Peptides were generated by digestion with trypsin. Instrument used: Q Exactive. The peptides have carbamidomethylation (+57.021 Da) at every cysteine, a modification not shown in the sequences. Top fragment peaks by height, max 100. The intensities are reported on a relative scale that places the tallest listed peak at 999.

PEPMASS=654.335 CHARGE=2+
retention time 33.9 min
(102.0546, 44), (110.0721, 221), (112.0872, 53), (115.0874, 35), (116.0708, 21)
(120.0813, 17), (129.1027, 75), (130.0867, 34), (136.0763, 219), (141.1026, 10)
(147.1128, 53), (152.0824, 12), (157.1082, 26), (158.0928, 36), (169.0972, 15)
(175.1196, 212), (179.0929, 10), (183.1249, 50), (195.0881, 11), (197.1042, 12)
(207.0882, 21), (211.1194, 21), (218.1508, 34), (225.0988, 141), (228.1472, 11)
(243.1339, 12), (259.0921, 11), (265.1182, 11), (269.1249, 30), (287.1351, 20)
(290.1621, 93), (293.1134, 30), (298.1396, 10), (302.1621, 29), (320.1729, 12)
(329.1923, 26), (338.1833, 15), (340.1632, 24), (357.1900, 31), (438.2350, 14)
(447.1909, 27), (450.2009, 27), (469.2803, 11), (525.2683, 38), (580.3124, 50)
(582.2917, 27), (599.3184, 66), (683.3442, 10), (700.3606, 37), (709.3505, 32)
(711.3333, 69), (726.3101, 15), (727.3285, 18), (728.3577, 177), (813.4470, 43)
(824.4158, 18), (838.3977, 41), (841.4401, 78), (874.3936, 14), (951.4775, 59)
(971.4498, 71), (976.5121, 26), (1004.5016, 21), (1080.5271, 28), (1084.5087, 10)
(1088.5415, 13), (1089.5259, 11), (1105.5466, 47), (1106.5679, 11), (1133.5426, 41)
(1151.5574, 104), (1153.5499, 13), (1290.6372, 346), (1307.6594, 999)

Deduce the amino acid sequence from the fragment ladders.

Precursor at m/z 654.335 and 2+, hence neutral mass 1306.655 Da.

y series, reading in from the C-terminus, initial value water plus a proton (19.018):
y1 175.1196: +156.1018 = R
y 580.3124: +405.1928 = a gap, not read here
y 709.3505: +129.0381 = E
y 838.3977: +129.0472 = E
y 951.4775: +113.0798 = L/I
y 1080.5271: +129.0496 = E
y 1151.5574: +71.0303 = A
From the final y ion to the whole peptide (MH+): 156.11 = R

b series, read from the N-terminus, beginning at a proton (1.007):
b2 228.1472: +227.1399 = a gap that may be A + R, or L/I + N, or Q + V (this step gives no order)
b3 357.1900: +129.0428 = E
b5 599.3184: +242.1284 = a gap that may be E + L/I, or K + N (this step gives no order)
b6 728.3577: +129.0393 = E
b7 841.4401: +113.0824 = L/I
b8 1004.5016: +163.0615 = Y
b9 1133.5426: +129.0410 = E
Between the last b ion and the whole peptide (MH+ - H2O): 156.11 = R

Match = RAEIEEIYER, mass (calc.) = 1306.652 Da. The mass differences alone cannot distinguish L from I.

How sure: 0.99
Peaks accounted for:
175.1196,y1
580.3124,y4
709.3505,y5
838.3977,y6
951.4775,y7
1080.5271,y8
1151.5574,y9
228.1472,b2
357.1900,b3
599.3184,b5
728.3577,b6
841.4401,b7
1004.5016,b8
1133.5426,b9
157.1082,y1-H2O
158.0928,y1-NH3
287.1351,y2-NH3
450.2009,y3-NH3
211.1194,b2-NH3
340.1632,b3-NH3
582.2917,b5-NH3
711.3333,b6-NH3
824.4158,b7-NH3
329.1923,a3
700.3606,a6
813.4470,a7
976.5121,a8
1307.6594,precursor
102.0546,immonium E
112.0872,immonium R-NH3
136.0763,immonium Y
Probable second peptide in the scan: HSLPFSDSGYAK [z=2] - y1 147.1128, y2 218.1508, b2 225.0988, b3 338.1833, y4 438.2350, y5 525.2683, y7 727.3285, y8 874.3936, y9 971.4498